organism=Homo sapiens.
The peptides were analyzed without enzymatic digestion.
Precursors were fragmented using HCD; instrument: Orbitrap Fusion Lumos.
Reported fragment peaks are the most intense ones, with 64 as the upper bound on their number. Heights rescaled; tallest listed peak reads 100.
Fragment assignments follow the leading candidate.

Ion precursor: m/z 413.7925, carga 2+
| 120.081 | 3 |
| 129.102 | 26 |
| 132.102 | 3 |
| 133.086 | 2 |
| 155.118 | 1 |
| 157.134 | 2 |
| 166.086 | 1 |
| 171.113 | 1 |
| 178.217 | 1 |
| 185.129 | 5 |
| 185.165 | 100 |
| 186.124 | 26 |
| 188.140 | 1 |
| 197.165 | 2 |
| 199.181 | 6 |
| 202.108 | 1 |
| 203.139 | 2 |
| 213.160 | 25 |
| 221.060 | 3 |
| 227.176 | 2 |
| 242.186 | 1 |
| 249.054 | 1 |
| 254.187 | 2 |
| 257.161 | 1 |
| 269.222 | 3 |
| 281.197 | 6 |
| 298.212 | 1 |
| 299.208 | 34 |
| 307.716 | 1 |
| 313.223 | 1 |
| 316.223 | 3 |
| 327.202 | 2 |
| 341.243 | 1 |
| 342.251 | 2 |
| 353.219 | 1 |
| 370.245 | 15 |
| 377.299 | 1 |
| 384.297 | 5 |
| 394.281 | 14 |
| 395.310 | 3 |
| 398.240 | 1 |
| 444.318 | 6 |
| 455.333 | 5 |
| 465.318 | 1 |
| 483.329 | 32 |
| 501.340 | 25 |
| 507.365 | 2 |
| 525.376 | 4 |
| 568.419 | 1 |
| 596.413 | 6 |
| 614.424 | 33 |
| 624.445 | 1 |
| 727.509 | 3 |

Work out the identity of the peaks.
132.102 = y1+ | 203.139 = y2+ | 316.223 = y3+ | 444.318 = y4+ | 501.340 = y5+ | 614.424 = y6+ | 307.716 = y6++ | 727.509 = y7+ | 213.160 = b2+ | 624.445 = b6+ | 185.129 = y2-H2O+ | 298.212 = y3-H2O+ | 185.165 = a2+ | 171.113 = IG internal | 186.124 = GK internal | 199.181 = II-CO internal | 227.176 = II internal | 242.186 = KI internal | 299.208 = IGK internal | 313.223 = KIA internal | 370.245 = GKIA internal

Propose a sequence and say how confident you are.
VIIGKIAL
Conf.: 0.90
Not ruled out: LVLGLKAL 0.05

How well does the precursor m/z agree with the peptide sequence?
Referenced to the computed m/z of 413.7917, the error is +2.0 ppm.

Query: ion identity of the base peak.
m/z 185.165 is due to a2+, that is, the first 2 residues (VI), charge 1+, minus CO.

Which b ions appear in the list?
b2 and b6.

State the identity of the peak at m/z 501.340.
m/z 501.340 is y5+: the last 5 residues (GKIAL), charge 1+.